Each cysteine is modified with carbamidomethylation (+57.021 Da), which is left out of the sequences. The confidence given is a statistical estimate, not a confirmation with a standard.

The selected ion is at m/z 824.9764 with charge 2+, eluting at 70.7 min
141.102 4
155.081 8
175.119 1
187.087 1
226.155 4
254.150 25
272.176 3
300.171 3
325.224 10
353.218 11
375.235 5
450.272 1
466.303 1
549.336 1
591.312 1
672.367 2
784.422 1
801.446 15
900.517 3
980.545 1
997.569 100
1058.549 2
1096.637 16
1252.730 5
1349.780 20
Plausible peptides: {"LWPGVVPVPITDSIR": 0.99}
PTMs: none; Elemental formula: C78H125N19O20; Monoisotopic mass: 1647.9348 Da; Share of listed intensity explained: 90%; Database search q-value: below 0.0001
Labelled peaks:
141.102 4 ?
155.081 8 internal PG
175.119 1 y(1)
187.087 1 ?
226.155 4 ?
254.150 25 internal PGV
272.176 3 a(2)
300.171 3 b(2)
325.224 10 ?
353.218 11 internal PGVV
375.235 5 y(3)
450.272 1 internal PGVVP
466.303 1 ?
549.336 1 internal PGVVPV
591.312 1 y(5)
672.367 2 ?
784.422 1 y(7)-NH3
801.446 15 y(7)
900.517 3 y(8)
980.545 1 y(9)-NH3
997.569 100 y(9)
1058.549 2 ?
1096.637 16 y(10)
1252.730 5 y(12)
1349.780 20 y(13)

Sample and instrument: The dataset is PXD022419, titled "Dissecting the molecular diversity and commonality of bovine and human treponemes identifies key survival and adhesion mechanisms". Experimental condition: organism: Treponema phagedenis; material: cell pellet. Digestion was done with trypsin. Spectra were acquired on Q Exactive.